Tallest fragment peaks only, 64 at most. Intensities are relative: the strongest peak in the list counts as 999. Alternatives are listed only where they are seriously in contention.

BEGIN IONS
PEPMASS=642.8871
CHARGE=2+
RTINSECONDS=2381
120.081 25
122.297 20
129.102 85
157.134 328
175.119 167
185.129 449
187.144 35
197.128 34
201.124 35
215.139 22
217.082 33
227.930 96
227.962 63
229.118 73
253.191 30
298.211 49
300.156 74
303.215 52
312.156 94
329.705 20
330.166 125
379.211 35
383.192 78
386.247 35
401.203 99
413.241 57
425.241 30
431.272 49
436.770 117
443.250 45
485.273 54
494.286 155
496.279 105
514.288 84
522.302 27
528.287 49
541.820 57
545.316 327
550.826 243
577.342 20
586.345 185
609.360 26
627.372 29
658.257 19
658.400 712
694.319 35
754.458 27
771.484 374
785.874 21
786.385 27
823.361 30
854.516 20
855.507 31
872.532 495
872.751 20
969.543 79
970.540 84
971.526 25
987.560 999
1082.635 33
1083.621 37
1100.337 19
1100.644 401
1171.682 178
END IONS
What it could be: {"IAIDTIINQKR": 0.99}
Monoisotopic mass: 1283.7561 Da; Precursor mass error: +2.7 ppm; Precursor neutral mass: 1283.760 Da; Residues the ladder does not order: none
Annotation:
m/z 175.119: y1
m/z 303.215: y2
m/z 431.272: y3
m/z 545.316: y4
m/z 658.400: y5
m/z 329.705: y5^2+
m/z 771.484: y6
m/z 386.247: y6^2+
m/z 872.532: y7
m/z 436.770: y7^2+
m/z 987.560: y8
m/z 494.286: y8^2+
m/z 1100.644: y9
m/z 550.826: y9^2+
m/z 1171.682: y10
m/z 586.345: y10^2+
m/z 185.129: b2
m/z 298.211: b3
m/z 413.241: b4
m/z 514.288: b5
m/z 627.372: b6
m/z 528.287: y4-NH3
m/z 754.458: y6-NH3
m/z 854.516: y7-H2O
m/z 855.507: y7-NH3
m/z 969.543: y8-H2O
m/z 970.540: y8-NH3
m/z 485.273: y8-H2O^2+
m/z 1082.635: y9-H2O
m/z 1083.621: y9-NH3
m/z 541.820: y9-H2O^2+
m/z 577.342: y10-H2O^2+
m/z 496.279: b5-H2O
m/z 609.360: b6-H2O
m/z 157.134: a2
m/z 187.144: int. TI-CO
m/z 197.128: int. TI-H2O
m/z 201.124: int. ID-CO
m/z 215.139: int. TI
m/z 217.082: int. DT
m/z 229.118: int. ID
m/z 300.156: int. AID
m/z 312.156: int. IDT-H2O
m/z 330.166: int. IDT
m/z 401.203: int. AIDT
m/z 443.250: int. IDTI

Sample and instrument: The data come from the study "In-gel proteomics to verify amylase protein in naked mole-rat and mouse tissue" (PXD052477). The study covers Mus musculus and Heterocephalus glaber. The proteins had been digested by trypsin. Spectra were recorded on Orbitrap Exploris 480 using HCD fragmentation.